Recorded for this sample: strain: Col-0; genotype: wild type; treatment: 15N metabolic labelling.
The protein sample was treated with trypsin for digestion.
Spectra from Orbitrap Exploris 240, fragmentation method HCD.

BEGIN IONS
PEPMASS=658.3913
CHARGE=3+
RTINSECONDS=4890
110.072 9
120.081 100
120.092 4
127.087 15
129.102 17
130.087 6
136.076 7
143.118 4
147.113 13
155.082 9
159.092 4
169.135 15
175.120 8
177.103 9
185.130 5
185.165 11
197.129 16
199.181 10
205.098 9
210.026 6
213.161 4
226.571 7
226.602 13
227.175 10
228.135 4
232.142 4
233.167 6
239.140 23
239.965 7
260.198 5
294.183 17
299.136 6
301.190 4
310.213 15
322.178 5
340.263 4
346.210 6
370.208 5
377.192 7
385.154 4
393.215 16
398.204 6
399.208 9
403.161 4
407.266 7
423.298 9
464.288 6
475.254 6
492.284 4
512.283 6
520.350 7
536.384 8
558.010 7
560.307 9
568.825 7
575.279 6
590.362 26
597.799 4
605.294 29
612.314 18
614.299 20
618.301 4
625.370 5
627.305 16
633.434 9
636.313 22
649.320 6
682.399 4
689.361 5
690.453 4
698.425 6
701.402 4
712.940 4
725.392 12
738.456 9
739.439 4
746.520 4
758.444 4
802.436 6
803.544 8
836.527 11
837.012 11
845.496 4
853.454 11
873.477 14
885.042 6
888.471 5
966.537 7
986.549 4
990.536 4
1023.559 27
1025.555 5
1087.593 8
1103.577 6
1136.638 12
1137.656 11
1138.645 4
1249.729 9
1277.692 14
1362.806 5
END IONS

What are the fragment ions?
imm. H: 110.072
imm. F: 120.081
y1-H2O: 129.102
y1-NH3: 130.087
y1: 147.113
a2: 177.103
b2: 205.098
PPV internal: 294.183
PVL internal: 310.213
LLL internal: 340.263
y3: 346.210
b4: 399.208
PPVL internal: 407.266
PVLL internal: 423.298
y4: 475.254
y9++: 512.283
PPVLL internal: 520.350
PVLLL internal: 536.384
y15+++: 558.010
y10-NH3++: 560.307
y10++: 568.825
y16+++: 590.362
y5: 612.314
y11++: 625.370
PPVLLL internal: 633.434
y6: 725.392
y13++: 738.456
y15++: 836.527
y7: 853.454
y16++: 885.042
y8: 966.537
y9: 1023.559
y10: 1136.638
y11: 1249.729
y12: 1362.806

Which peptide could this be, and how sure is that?
FGPPVLLLLGLQLHEAQK
Reliability: 99%
Other contenders: none close